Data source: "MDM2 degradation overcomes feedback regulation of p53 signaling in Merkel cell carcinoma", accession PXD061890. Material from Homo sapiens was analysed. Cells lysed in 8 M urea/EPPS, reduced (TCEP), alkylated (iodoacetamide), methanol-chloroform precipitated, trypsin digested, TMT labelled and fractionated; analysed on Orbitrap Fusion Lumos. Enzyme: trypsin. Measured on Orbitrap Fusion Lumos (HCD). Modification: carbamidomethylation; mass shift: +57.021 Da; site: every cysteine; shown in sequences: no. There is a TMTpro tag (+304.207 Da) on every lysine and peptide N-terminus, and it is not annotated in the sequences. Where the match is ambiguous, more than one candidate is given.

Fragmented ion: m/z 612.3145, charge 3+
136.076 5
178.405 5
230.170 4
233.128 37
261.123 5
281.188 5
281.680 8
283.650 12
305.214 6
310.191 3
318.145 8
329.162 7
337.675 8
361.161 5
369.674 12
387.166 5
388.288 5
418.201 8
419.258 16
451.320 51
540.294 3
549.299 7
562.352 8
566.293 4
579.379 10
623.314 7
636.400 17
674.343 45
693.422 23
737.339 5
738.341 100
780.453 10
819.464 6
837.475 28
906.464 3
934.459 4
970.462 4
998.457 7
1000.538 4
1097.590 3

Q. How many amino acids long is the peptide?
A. Residues: 12.

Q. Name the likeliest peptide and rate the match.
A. NM(ox)GDPYGSGGQK
Probability correct: 0.99

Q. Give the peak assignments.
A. 451.32: y1 | 579.38: y2 | 636.40: y3 | 693.42: y4 | 780.45: y5 | 837.48: y6 | 1000.54: y7 | 1097.59: y8 | 549.30: y8²⁺ | 419.26: b1 | 566.29: b2 | 623.31: b3 | 738.34: b4 | 998.46: b6 | 562.35: y2-NH3 | 281.68: y2-NH3²⁺ | 310.19: y3-NH3²⁺ | 819.46: y6-H2O | 540.29: y8-H2O²⁺ | 674.34: b4-CH4SO | 934.46: b6-CH4SO | 970.46: a6 | 233.13: int(PY-CO) | 261.12: int(PY) | 318.15: int(PYG) | 136.08: imm Y | 305.21: whole tag